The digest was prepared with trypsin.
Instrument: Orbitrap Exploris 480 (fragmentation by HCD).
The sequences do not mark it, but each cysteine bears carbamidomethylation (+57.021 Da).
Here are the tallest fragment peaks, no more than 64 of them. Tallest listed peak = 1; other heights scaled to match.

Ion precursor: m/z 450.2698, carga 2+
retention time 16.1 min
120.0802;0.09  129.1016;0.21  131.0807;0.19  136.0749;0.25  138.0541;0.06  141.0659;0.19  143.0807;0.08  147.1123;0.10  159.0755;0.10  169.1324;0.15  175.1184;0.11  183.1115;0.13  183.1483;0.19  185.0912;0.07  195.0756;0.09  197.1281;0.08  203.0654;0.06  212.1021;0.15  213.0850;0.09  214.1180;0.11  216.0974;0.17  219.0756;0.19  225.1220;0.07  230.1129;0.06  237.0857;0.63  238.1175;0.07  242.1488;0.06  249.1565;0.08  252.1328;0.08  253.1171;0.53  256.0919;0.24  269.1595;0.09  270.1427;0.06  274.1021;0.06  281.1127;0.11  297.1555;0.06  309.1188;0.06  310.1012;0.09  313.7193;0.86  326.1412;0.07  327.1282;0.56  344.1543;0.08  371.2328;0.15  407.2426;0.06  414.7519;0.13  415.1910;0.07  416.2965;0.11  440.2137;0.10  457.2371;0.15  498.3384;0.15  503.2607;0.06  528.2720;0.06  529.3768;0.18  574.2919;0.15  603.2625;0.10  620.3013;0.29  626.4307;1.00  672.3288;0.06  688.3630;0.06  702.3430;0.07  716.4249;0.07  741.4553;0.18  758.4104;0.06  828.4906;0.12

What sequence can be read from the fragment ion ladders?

Precursor record: m/z 450.2698 | charge 2+ | neutral mass 898.525 Da.

Reading the y ions from the C-terminus, with water plus a proton (19.018) as the start:
y1 147.1123: +128.0945 = K
y3 416.2965: +269.1842 = a gap consistent with L/I + R
y4 529.3768: +113.0803 = L/I
y5 626.4307: +97.0539 = P
y6 741.4553: +115.0246 = D
y7 828.4906: +87.0353 = S
Interval from the last y ion to the full peptide (MH+): 71.04 = A

Reading the b ions from the N-terminus, with a proton (1.007) as the start:
b2 159.0755: +158.0682 = a gap consistent with A + S, or G + T
b3 274.1021: +115.0266 = D

These singly charged ions give only part of the sequence: ASDPL{269.1842}K. I and L are not distinguished.

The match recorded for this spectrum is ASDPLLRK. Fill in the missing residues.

The gap of 269.1842 is LR, calculated 269.185.
Peptide mass: 898.524 Da (calculated).

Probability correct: 99%
Peak labels: 129.1016: y1-H2O | 131.0807: a2 | 141.0659: b2-H2O | 147.1123: y1 | 159.0755: b2 | 256.0919: b3-H2O | 274.1021: b3 | 313.7193: y5++ | 371.2328: y6++ | 414.7519: y7++ | 416.2965: y3 | 529.3768: y4 | 626.4307: y5 | 741.4553: y6 | 828.4906: y7